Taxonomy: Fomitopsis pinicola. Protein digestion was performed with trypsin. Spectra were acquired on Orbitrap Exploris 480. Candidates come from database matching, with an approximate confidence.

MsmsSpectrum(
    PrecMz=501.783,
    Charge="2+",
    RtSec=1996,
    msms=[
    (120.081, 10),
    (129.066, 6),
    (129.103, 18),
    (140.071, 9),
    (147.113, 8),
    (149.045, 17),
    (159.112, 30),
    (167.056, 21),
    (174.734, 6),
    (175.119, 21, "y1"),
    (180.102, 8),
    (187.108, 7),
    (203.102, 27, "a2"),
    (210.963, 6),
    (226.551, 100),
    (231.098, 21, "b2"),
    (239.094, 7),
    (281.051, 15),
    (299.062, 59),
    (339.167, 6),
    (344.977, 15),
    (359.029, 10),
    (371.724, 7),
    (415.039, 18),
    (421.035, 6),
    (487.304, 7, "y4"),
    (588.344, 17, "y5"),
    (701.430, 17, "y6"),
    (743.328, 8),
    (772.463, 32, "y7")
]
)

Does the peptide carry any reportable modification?
No.

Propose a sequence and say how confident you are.
TEALTQALR, probability 99%

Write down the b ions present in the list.
b2.

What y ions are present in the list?
y1, y4, y5, y6 and y7.